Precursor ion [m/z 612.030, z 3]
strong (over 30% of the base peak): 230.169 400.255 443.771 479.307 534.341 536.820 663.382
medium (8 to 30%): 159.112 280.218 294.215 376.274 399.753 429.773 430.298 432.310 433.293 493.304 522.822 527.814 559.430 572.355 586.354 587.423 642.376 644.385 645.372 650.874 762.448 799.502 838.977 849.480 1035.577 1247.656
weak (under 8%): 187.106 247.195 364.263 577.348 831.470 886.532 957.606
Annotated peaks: {"376.274": "y1 +K[TMT6plex]", "433.293": "y2 +G", "534.341": "y3 +T", "663.382": "y4 +E", "762.448": "y5 +V", "849.480": "y6 +S", "1035.577": "y8 +SV", "1247.656": "y10 +PD", "587.423": "b1 +[TMT6plex]-K[TMT6plex]", "294.215": "b1²⁺", "799.502": "b3 +PD", "400.255": "b3²⁺", "886.532": "b4 +S", "443.771": "b4²⁺", "493.304": "b5²⁺ +V", "536.820": "b6²⁺ +S", "586.354": "b7²⁺ +V", "650.874": "b8²⁺ +E", "645.372": "y4-H2O", "831.470": "y6-H2O", "527.814": "b6-H2O²⁺", "577.348": "b7-H2O²⁺", "559.430": "a1", "159.112": "internal SV-CO", "187.106": "internal SV", "230.169": "whole tag"}
Best match: [TMT6plex]-K[TMT6plex]PDSVSVETGK[TMT6plex] - 99%
Mods: a TMT 6/10/11-plex tag on the N-terminus, a TMT 6/10/11-plex tag on K1 and a TMT 6/10/11-plex tag on K11 | Monoisotopic mass: 1833.0816 Da | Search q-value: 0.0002 | Residues whose order the peaks leave open: P2-D3

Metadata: They suggest casein labelled with tandem mass tags (TMT) and measured in four runs, possibly as a method or standard test. Proteins were digested with trypsin. Ion dissociation was performed by HCD.